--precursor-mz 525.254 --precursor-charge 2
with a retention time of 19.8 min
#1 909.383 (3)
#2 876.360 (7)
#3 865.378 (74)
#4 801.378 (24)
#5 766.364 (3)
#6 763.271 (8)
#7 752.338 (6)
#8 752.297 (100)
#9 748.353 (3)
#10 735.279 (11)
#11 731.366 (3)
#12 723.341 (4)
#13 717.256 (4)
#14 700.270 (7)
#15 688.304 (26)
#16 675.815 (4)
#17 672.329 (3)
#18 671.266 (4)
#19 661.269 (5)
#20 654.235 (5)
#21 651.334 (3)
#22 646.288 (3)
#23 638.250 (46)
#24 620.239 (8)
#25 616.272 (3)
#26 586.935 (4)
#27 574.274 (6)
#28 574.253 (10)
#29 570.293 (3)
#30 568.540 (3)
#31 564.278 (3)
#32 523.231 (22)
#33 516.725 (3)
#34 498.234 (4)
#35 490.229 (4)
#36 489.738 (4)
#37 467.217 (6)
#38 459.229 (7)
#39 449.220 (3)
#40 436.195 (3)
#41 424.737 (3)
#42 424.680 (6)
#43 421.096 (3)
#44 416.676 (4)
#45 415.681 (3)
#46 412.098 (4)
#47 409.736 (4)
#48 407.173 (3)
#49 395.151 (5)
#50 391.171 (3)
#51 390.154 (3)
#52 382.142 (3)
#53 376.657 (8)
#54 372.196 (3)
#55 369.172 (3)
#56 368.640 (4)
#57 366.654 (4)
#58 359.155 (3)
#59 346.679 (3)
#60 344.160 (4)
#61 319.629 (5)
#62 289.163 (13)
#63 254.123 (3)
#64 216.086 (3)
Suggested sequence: ALLNDSM(+15.99)GGR (0.99)
PTMs: oxidation on M7; Chemical formula: C41H72N14O16S; Theoretical neutral mass: 1048.4971 Da; Backbone bonds with an ion: 7 of 9; Source protein: 30S ribosomal protein S1 (CCNA_03702, A0A0H3CCW5); Protein positions: 16-25; Measured neutral mass: 1048.493 Da; Stretches of unproven order: G8-R10
What each peak is:
289.16: y3
319.63: y6^2
372.20: y4-CH4SO
376.66: y7^2
424.68: y8-NH3^2
436.20: y4
459.23: y5-CH4SO
489.74: y9^2
523.23: y5
574.25: y6-CH4SO
620.24: y6-H2O
638.25: y6
688.30: y7-CH4SO
735.28: y7-NH3
752.30: y7
801.38: y8-CH4SO
865.38: y8

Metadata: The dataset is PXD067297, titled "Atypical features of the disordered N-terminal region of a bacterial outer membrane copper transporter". Sample species: Caulobacter vibrioides NA1000. The sample: strain: NA1000; medium: PYE. Proteolysis: trypsin. What were the spectra measured on? timsTOF Pro.